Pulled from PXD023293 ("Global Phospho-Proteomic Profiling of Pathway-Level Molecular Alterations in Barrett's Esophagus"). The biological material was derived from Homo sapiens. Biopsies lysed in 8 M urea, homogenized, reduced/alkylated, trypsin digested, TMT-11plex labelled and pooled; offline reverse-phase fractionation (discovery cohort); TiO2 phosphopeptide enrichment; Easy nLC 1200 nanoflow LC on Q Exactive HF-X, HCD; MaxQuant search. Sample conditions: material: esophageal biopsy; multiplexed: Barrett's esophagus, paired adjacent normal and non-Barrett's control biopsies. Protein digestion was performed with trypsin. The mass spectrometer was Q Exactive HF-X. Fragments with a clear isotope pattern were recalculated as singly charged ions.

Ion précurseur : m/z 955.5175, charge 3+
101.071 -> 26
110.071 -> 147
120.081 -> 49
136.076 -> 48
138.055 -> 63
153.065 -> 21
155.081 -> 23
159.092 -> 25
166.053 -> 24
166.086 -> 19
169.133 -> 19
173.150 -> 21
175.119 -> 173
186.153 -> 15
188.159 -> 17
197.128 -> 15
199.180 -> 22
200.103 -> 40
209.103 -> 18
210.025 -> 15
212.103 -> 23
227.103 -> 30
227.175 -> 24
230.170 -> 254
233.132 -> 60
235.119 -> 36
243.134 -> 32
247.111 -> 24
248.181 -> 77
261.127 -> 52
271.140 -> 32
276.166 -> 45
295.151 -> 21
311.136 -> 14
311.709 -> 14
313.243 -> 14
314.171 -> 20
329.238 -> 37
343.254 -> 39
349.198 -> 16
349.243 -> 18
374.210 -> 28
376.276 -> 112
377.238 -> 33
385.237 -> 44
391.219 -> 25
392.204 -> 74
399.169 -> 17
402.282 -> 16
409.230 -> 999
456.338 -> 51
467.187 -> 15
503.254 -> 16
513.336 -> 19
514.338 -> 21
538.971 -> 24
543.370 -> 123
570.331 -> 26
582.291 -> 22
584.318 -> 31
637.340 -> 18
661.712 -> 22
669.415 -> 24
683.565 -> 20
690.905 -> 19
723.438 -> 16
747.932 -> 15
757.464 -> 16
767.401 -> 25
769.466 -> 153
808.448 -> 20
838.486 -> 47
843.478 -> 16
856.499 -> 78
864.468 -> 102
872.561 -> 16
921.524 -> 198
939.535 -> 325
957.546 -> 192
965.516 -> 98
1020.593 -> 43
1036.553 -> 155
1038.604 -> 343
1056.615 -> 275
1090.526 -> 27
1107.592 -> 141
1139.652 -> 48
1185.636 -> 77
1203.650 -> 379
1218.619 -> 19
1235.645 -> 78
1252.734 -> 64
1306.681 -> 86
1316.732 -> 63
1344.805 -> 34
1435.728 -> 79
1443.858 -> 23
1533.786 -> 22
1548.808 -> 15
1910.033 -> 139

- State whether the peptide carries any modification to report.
  Yes, it has a TMT 6/10/11-plex tag on the N-terminus and oxidation on M9.

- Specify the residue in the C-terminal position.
  Arginine [R].

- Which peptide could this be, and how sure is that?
  [TMT6plex]-LISPESTVM[Oxidation]LLEAQAATGGIIDPHR, 0.99

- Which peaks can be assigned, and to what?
  101.07: imm Q, 110.07: imm H, 175.12: y1, 199.18: internal LL-CO, 200.10: internal AQ, 227.10: internal PE, 227.18: internal LL, 230.17: whole tag, 233.13: internal M[Oxidation]L-CO, 235.12: internal PH, 243.13: internal LE, 247.11: internal VM[Oxidation], 261.13: internal M[Oxidation]L, 271.14: internal AQA, 295.15: y2-NH3, 314.17: internal LEA, 343.25: b1, 374.21: internal M[Oxidation]LL, 391.22: y3-H2O, 392.20: y3-NH3, 409.23: y3, 456.34: b2, 503.25: internal M[Oxidation]LLE, 543.37: b3, 637.34: y5, 769.47: b5, 838.49: b6-H2O, 856.50: b6, 864.47: y8, 939.54: b7-H2O, 957.55: b7, 965.52: y9, 1036.55: y10, 1038.60: b8-H2O, 1056.62: b8, 1107.59: y11, 1139.65: b9-CH4SO, 1185.64: b9-H2O, 1203.65: b9, 1218.62: y12-NH3, 1235.65: y12, 1252.73: b10-CH4SO, 1306.68: y13, 1316.73: b10, 1435.73: y14, 1548.81: y15

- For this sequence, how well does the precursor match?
  Calculation gives m/z 955.5178, hence an error of -0.3 ppm.

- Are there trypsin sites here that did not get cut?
  None were missed.

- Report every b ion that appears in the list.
  b1, b2, b3, b5, b6, b7, b8, b9 and b10.